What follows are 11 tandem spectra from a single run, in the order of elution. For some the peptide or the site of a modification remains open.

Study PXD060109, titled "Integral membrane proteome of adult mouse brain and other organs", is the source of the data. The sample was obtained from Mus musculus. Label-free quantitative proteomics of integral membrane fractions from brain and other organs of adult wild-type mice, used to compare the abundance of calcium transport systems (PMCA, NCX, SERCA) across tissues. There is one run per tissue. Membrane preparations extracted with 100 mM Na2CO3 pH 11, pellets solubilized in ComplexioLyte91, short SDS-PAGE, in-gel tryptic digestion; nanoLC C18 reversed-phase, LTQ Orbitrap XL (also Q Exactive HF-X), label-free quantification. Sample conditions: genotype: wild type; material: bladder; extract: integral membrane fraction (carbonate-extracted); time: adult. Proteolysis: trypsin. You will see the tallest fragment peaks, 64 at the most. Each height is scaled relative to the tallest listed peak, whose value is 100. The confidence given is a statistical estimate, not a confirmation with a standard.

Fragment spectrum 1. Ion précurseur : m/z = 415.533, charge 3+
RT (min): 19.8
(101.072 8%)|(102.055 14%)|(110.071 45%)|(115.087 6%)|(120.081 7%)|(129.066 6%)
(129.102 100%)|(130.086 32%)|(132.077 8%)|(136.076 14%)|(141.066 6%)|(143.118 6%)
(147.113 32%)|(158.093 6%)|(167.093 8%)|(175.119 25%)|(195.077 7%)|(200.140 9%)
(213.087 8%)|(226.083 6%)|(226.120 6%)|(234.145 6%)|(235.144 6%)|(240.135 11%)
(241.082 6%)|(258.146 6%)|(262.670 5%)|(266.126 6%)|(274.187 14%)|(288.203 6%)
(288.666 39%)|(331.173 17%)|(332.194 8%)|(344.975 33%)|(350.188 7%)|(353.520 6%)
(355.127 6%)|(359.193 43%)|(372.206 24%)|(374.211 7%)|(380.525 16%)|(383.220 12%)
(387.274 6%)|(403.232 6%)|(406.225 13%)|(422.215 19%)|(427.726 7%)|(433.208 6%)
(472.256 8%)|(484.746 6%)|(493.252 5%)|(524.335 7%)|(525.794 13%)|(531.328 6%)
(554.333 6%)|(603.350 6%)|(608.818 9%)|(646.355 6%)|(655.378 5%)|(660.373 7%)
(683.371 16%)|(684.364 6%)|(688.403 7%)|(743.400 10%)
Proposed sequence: EENQPDKEVR isolated at M+1 (confidence 85%)
Intensity explained: 18%
Fragment annotation: Imm-Q at 101.072, a1 at 102.055, y1-NH3 at 158.093, y1 at 175.119, b2-H2O at 241.082, y2 at 274.187, b3-H2O at 355.127, y6++ at 372.206, y3 at 403.232, y7-NH3++ at 427.726, y8-NH3++ at 484.746, y8++ at 493.252, y4 at 531.328, y5 at 646.355, y6 at 743.400

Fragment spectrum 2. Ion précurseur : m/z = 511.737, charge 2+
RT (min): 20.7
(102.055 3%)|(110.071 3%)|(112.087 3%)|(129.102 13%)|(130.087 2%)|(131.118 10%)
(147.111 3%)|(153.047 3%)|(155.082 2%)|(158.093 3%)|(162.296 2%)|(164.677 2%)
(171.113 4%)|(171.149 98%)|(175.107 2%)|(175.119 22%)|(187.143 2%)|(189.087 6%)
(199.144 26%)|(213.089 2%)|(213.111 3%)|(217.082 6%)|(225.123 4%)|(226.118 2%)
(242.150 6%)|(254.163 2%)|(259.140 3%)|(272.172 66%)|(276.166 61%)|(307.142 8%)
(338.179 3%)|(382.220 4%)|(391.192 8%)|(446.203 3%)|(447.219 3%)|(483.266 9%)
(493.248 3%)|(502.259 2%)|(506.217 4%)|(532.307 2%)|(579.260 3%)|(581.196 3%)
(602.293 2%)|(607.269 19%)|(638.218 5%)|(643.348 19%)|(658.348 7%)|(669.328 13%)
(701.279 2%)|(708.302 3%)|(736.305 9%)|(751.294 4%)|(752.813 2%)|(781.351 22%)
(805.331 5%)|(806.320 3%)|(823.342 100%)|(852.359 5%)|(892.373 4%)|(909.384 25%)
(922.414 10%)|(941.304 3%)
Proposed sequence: IGGSERC(triox)PR (confidence 85%)
Intensity explained: 21%
Fragment annotation: Imm-E at 102.055, Imm-R-NH3 at 112.087, y1-NH3 at 158.093, b2 at 171.113, y1 at 175.119, y2 at 272.172, y4 at 579.260, y5 at 708.302, b7 at 751.294, y7 at 852.359, y8-NH3 at 892.373, y8 at 909.384

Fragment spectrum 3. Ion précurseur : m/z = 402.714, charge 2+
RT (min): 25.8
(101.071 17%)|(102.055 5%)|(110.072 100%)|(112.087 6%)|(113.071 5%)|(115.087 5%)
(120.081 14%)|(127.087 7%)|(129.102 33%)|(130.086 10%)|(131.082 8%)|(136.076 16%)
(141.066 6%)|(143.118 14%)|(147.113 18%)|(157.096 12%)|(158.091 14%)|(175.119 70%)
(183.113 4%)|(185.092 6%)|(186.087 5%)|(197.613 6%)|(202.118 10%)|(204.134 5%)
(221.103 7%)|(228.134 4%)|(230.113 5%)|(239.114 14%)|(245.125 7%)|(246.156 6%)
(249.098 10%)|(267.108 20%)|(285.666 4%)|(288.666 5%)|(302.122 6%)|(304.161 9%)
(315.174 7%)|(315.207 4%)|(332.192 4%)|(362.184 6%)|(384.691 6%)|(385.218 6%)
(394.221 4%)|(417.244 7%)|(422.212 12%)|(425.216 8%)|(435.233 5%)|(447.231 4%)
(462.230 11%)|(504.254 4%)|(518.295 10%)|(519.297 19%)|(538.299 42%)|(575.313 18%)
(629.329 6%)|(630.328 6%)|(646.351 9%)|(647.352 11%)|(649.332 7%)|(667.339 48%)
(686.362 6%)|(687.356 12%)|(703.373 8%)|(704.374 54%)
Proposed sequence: TGAIS(fo)TAR (confidence 40%); or SAAIASER (confidence 30%); or TGAIST(fo)AR (confidence 20%)
Fragment annotation (first sequence): Imm-R-NH3 at 112.087, a2 at 131.082, b2-H2O at 141.066, y1-NH3 at 158.091, y1 at 175.119, a3 at 202.118, b3 at 230.113, y2 at 246.156, y4 at 462.230, y5 at 575.313, y6-NH3 at 629.329, y6 at 646.351, y7 at 703.373

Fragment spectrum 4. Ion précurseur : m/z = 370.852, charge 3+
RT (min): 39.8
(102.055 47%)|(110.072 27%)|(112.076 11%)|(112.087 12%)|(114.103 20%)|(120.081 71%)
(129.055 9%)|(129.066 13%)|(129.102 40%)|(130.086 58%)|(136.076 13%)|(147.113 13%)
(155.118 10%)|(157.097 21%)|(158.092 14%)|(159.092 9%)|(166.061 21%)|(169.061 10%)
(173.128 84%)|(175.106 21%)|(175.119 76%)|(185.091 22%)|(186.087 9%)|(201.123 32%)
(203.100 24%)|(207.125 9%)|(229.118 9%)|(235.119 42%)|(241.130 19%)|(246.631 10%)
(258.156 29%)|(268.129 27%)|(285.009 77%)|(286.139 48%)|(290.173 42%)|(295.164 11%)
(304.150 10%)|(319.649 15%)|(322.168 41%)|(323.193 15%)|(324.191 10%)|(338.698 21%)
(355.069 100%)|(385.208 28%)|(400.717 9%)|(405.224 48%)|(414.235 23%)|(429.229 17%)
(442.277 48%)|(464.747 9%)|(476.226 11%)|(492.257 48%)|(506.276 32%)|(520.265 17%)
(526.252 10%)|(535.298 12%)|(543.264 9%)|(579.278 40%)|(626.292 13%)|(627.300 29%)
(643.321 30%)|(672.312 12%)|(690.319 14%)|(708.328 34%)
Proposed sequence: TTTVESSVMR (confidence 75%)
Fragment annotation: Imm-E at 102.055, Imm-R-NH3 at 112.087, y1-NH3 at 158.092, a2 at 175.106, y1 at 175.119, b2-H2O at 185.091, b2 at 203.100, y4++ at 246.631, b3-H2O at 286.139, b3 at 304.150, b4-H2O at 385.208, y3 at 405.224, y4 at 492.257, y6-H2O at 690.319, y6 at 708.328

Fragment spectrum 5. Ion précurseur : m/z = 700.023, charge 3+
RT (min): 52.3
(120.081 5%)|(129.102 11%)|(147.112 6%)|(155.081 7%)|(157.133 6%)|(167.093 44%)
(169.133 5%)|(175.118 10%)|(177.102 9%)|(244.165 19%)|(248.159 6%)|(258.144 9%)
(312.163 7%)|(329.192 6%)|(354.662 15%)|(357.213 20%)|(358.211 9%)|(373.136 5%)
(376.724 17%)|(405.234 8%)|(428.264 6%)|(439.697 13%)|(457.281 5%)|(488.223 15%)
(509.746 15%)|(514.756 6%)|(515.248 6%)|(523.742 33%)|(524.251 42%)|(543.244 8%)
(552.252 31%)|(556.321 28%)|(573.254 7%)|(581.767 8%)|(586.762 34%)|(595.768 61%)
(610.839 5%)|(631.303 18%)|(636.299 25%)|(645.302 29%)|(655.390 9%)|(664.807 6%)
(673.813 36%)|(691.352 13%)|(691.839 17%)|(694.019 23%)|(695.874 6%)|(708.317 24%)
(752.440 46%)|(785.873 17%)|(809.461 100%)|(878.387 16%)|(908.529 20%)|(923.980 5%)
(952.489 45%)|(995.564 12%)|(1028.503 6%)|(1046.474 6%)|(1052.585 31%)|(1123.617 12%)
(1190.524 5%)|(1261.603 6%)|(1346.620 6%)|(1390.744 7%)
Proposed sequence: GPPGERGGP(ox)GPAGPRGVAGEPGR (confidence 35%)
Fragment annotation: b2 at 155.081, y1 at 175.118, y3-NH3 at 312.163, y3 at 329.192, b12-H2O++ at 514.756, b12-NH3++ at 515.248, y13++ at 610.839, parent-H2O+++ at 694.019, y15++ at 695.874, y20++ at 923.980, y10 at 995.564, b12-H2O at 1028.503, y11 at 1052.585, y12 at 1123.617, y15 at 1390.744

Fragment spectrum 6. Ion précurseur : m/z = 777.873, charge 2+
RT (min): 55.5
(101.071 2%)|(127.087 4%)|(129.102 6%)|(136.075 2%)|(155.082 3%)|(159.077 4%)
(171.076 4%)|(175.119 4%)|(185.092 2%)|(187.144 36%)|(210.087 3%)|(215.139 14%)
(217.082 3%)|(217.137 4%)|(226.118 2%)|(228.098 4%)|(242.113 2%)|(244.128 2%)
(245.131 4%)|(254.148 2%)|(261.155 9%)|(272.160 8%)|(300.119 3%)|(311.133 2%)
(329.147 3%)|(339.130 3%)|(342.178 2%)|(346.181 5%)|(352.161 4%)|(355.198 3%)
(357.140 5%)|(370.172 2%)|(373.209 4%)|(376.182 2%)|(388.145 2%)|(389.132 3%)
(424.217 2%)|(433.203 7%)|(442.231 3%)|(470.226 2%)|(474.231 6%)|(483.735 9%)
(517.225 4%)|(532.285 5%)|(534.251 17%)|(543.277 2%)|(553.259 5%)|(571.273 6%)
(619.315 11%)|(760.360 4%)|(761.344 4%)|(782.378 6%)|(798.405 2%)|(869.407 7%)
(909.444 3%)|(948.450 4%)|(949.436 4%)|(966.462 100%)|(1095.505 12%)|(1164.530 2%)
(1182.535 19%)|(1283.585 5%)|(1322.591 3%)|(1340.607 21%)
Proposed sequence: unknown

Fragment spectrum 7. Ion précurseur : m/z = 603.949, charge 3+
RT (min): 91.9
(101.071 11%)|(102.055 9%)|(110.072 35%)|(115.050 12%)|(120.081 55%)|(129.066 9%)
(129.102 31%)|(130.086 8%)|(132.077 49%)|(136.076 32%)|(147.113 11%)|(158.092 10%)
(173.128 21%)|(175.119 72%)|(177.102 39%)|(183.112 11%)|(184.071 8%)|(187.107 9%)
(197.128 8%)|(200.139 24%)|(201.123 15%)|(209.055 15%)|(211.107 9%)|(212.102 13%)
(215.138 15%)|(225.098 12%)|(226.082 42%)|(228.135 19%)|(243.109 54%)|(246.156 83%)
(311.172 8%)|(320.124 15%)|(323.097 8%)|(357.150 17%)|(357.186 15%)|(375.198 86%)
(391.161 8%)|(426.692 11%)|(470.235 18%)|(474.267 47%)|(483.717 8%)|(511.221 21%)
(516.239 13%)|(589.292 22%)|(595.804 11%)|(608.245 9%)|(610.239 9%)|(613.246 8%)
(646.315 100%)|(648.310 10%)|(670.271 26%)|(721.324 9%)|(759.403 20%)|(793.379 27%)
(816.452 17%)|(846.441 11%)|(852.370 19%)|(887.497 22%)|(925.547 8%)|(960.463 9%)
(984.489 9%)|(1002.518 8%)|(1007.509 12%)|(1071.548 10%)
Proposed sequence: unidentified

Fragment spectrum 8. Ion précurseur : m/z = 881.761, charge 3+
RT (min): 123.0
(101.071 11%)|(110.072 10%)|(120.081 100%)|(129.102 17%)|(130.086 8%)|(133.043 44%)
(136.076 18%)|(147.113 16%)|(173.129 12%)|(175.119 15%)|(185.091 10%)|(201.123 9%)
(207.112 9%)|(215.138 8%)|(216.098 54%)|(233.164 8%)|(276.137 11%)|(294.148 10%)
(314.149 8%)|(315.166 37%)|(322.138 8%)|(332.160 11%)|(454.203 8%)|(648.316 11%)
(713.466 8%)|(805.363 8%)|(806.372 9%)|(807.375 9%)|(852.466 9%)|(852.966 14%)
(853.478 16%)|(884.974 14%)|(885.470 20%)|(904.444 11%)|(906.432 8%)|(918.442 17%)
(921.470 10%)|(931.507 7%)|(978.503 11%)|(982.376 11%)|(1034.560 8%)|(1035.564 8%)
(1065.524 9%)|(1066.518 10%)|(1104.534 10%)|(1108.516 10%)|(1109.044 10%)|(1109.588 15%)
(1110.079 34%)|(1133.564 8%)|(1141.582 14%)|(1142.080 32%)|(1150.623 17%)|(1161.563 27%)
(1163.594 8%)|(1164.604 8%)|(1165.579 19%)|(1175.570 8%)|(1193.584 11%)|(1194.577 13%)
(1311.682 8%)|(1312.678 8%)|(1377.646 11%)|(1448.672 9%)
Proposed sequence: TNVLYELAQYASEPSEQEH(cam)LHK (confidence 15%); or TNVLYELAQYASEPSEQEHLH(cam)K (confidence 15%); or TNVLYELAQYASEPSEQE(cam)HLHK (confidence 5%)
The site of the modification is ambiguous.
Fragment annotation (first sequence): Imm-Q at 101.071, Imm-H at 110.072, y1-H2O at 129.102, y1-NH3 at 130.086, Imm-Y at 136.076, y1 at 147.113, b2 at 216.098, b3 at 315.166, YAS internal at 322.138, y13++ at 806.372, y18++ at 1108.516, y9 at 1161.563, y11 at 1377.646, y12 at 1448.672

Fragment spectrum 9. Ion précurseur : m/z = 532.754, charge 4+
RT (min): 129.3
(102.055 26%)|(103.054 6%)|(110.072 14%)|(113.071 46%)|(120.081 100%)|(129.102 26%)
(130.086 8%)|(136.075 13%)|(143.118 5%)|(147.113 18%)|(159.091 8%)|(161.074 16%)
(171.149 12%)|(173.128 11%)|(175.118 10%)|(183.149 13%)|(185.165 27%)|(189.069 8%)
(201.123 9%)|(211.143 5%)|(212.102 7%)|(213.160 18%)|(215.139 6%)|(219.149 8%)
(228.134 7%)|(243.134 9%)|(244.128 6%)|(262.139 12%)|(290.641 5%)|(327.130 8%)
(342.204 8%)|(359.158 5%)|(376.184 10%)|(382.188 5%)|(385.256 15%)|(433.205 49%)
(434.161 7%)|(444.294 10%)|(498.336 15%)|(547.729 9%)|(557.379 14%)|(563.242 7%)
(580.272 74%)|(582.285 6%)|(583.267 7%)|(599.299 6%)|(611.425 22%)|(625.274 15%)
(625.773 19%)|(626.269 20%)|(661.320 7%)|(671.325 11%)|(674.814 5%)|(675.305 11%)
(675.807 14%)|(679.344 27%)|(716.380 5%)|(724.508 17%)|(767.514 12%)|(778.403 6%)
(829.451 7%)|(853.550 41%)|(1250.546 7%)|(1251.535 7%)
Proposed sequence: GMSLNLEPDNVGVVVFGNDK + an aluminium ion in place of three protons (+23.958 Da) (site open) (confidence 40%)
Fragment annotation: Imm-F at 120.081, y1-H2O at 129.102, y1-NH3 at 130.086, y1 at 147.113, a2 at 161.074, b2 at 189.069, y2-H2O at 244.128, y2 at 262.139, y5++ at 290.641, PDN internal at 327.130, y3-NH3 at 359.158, y3 at 376.184, y4 at 433.205, y5-NH3 at 563.242, y5 at 580.272, PDNVGV internal at 582.285, y6-H2O at 661.320, y6 at 679.344, y7 at 778.403, b12 at 1251.535

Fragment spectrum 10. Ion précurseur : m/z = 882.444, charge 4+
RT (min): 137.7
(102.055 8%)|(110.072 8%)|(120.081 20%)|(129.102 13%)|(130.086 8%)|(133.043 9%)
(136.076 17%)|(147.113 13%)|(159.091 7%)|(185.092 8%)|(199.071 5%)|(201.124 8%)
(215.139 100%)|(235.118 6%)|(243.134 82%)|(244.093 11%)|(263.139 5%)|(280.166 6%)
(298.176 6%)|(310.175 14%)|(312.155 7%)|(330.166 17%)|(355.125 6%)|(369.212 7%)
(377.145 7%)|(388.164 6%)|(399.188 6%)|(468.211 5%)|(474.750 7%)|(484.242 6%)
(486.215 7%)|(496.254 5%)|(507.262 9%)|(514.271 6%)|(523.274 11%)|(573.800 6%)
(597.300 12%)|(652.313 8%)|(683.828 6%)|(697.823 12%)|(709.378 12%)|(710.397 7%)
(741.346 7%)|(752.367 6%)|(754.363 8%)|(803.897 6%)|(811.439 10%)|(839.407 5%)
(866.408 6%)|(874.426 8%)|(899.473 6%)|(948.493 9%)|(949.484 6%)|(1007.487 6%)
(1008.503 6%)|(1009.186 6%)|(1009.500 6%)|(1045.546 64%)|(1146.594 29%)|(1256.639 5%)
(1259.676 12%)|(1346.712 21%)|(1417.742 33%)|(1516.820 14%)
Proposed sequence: IESSSPSLAN(deam)GHTLDLNC(cam)LVASLTPHTITWYK (confidence 80%); or IESSSPSLANGHTLDLN(deam)C(cam)LVASLTPHTITWYK (confidence 15%)
The site of the modification is ambiguous.
Fragment annotation (first sequence): Imm-E at 102.055, Imm-H at 110.072, y1-H2O at 129.102, y1-NH3 at 130.086, Imm-C(cam) at 133.043, Imm-Y at 136.076, y1 at 147.113, Imm-W at 159.091, SP internal at 185.092, SL internal at 201.124, a2 at 215.139, PH internal at 235.118, b2 at 243.134, AN(deam)G internal at 244.093, PSL-H2O internal at 280.166, PSL internal at 298.176, y2 at 310.175, b3-H2O at 312.155, b3 at 330.166, PSLA internal at 369.212, LNC(cam) internal at 388.164, b4-H2O at 399.188, y7++ at 474.750, PSLAN(deam) internal at 484.242, b5-H2O at 486.215, y3 at 496.254, y8-H2O++ at 514.271, y8++ at 523.274, y9++ at 573.800, y4 at 597.300, y12++ at 709.378, y6 at 811.439, y7 at 948.493, y8 at 1045.546, y9 at 1146.594, y10 at 1259.676, y11 at 1346.712, y12 at 1417.742, y13 at 1516.820

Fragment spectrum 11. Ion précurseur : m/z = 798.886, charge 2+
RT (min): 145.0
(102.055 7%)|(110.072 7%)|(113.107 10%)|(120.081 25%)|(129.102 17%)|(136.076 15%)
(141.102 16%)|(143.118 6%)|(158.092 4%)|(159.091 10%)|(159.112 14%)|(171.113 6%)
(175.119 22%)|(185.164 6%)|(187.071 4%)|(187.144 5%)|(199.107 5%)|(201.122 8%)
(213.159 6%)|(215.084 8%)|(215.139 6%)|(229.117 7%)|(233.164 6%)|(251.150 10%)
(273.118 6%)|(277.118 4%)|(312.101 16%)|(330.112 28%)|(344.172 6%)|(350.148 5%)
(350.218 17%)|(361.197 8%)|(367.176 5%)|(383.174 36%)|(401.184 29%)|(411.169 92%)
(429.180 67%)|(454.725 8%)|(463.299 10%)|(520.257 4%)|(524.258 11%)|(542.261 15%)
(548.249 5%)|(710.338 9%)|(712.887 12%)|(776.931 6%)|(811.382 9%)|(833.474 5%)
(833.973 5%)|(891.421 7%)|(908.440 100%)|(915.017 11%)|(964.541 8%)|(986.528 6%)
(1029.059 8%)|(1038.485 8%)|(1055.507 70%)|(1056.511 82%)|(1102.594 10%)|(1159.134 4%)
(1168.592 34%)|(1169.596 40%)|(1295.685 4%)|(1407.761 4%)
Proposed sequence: C(pyrocam)VSVIFPTWYWR (confidence 70%)
Fragment annotation: Imm-F at 120.081, Imm-Y at 136.076, y1-NH3 at 158.092, Imm-W at 159.091, PT-CO internal at 171.113, y1 at 175.119, VI-CO internal at 185.164, PT internal at 199.107, VI internal at 213.159, a2 at 215.084, b3-H2O at 312.101, b3 at 330.112, y2-NH3 at 344.172, WY internal at 350.148, y2 at 361.197, a4 at 401.184, b4-H2O at 411.169, b4 at 429.180, y6++ at 454.725, y3 at 524.258, b5 at 542.261, PTWY internal at 548.249, y4 at 710.338, y5 at 811.382, y6-NH3 at 891.421, y6 at 908.440, y7-NH3 at 1038.485, y7 at 1055.507, y7 isotope at 1056.511, y8 at 1168.592, y8 isotope at 1169.596